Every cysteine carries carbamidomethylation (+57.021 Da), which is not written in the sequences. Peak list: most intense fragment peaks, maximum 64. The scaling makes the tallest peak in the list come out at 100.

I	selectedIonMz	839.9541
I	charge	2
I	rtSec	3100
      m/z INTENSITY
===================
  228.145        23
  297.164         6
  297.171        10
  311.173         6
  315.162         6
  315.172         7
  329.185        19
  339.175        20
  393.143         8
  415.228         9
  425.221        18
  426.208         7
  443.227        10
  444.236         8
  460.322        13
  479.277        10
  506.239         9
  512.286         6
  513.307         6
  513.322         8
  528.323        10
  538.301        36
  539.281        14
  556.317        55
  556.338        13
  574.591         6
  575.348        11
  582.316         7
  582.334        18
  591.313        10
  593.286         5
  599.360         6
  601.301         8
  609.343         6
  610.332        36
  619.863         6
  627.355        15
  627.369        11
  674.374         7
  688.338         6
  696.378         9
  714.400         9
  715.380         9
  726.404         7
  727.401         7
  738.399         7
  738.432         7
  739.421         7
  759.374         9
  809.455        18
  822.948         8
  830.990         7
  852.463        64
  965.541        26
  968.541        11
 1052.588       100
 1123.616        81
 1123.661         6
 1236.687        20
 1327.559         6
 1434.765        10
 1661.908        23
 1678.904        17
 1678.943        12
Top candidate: NLSQLASINYDLLSK
Confidence: very high, 99%
Also possible: -
Mods: none
Monoisotopic mass: 1677.8938 Da
Mass error: -0.1 ppm
Bonds covered: 10 of 14
Order taken from the database: N1-L2, L12-K15
Ions assigned: 460.322: y4, 575.348: y5, 738.399: y6, 852.463: y7, 965.541: y8, 1052.588: y9, 1123.616: y10, 1236.687: y11, 726.404: y13^2, 315.162: b3, 443.227: b4, 556.317: b5, 627.355: b6, 714.400: b7, 610.332: y11-NH3^2, 674.374: y12-NH3^2, 1434.765: y13-NH3, 297.164: b3-H2O, 425.221: b4-H2O, 426.208: b4-NH3, 538.301: b5-H2O, 539.281: b5-NH3, 609.343: b6-H2O, 696.378: b7-H2O, 809.455: b8-H2O, 528.323: a5, 599.360: a6, 311.173: int LSQ-H2O, 315.172: int SIN, 329.185: int LSQ, 393.143: int NYD

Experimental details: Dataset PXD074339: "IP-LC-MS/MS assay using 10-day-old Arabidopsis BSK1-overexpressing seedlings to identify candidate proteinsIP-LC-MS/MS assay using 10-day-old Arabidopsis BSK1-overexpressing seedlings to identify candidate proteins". The sample originates from Arabidopsis thaliana. enzyme=trypsin. Spectra were acquired by CID fragmentation; the instrument was timsTOF Pro.